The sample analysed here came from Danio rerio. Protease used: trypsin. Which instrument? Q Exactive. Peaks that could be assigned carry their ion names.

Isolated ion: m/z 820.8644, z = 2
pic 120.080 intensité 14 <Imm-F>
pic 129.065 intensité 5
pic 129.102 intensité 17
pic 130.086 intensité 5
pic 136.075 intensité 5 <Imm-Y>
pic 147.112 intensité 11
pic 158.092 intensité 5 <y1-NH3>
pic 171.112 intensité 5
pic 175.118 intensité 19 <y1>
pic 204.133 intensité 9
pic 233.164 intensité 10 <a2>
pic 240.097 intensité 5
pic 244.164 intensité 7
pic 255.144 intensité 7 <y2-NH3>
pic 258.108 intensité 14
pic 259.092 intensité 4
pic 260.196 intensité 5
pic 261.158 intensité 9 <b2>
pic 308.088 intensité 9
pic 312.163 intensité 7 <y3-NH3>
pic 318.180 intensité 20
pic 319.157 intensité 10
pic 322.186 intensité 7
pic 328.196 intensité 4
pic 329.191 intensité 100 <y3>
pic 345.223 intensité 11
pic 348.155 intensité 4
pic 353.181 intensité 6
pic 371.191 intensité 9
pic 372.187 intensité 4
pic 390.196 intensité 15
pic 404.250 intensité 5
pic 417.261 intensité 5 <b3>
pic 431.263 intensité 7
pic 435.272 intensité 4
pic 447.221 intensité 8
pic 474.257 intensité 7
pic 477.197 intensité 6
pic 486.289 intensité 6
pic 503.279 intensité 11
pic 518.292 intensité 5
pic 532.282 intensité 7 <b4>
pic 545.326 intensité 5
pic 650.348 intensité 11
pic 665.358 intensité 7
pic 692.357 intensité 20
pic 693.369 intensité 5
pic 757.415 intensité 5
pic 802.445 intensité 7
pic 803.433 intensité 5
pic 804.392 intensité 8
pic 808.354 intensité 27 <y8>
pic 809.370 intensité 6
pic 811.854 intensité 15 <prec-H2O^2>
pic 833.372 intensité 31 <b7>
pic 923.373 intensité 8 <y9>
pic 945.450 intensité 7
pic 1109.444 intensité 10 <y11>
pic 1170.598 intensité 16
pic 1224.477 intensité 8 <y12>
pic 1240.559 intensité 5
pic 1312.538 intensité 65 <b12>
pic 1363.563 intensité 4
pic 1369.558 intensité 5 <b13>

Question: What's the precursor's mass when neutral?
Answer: 1639.714 Da, where the mass equals 2 times (m/z − 1.00728).

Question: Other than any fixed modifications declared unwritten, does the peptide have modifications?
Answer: No, nothing to report.

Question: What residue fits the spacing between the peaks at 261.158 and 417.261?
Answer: With a residue mass of 156.101, arginine (R) matches the gap of 156.103.

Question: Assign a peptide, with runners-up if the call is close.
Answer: IFRDGEDSGGYDGPR (fairly confident)

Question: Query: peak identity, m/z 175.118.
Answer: The ion observed at m/z 175.118 is y1. It represents the last residue (R), charge 1+.

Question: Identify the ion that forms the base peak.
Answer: Peak at m/z 329.191, assigned y3: the last 3 residues (GPR), charge 1+.

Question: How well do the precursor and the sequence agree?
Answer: The theoretical value, m/z 820.8686, yields a relative error of -5.1 ppm.